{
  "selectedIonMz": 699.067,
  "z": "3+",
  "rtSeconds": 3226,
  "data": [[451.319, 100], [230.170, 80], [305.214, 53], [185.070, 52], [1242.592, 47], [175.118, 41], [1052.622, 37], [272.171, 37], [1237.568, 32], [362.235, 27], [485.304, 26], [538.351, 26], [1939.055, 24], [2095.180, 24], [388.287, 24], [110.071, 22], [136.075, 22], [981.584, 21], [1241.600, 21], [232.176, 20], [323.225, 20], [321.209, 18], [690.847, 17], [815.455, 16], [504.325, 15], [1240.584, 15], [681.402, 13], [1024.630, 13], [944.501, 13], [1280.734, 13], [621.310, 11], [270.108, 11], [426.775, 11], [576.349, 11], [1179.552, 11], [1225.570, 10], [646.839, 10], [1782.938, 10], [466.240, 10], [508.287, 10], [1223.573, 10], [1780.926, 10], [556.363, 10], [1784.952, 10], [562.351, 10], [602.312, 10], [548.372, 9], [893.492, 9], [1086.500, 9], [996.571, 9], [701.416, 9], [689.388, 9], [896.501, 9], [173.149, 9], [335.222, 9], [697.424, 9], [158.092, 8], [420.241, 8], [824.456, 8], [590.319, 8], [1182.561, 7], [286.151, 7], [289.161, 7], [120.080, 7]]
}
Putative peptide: [TMTpro]-K[TMTpro]DEAVENYSK[TMTpro] (98%)
Mods: a TMTpro tag on the N-terminus, a TMTpro tag on K1 and a TMTpro tag on K10 | Protein: Spermatid perinuclear RNA-binding protein (Strbp, Q91WM1) | Location: 66-75 | Neutral mass: 2094.179 Da
Peak assignments: 451.319 is y1 | 538.351 is y2 | 701.416 is y3 | 815.455 is y4 | 944.501 is y5 | 426.775 is b2^2 | 981.584 is b3 | 1052.622 is b4 | 576.349 is b5^2 | 1280.734 is b6 | 1024.630 is a4 | 2095.180 is precursor | 136.075 is immonium Y | 305.214 is whole tag

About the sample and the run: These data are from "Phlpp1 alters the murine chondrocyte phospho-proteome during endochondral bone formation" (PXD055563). Species of origin: Mus musculus. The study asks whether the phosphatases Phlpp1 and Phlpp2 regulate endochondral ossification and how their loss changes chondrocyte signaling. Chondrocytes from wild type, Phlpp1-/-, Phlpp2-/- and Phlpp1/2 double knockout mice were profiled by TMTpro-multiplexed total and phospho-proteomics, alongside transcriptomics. Cleaved with trypsin. For these measurements the instrument was Orbitrap Fusion Lumos.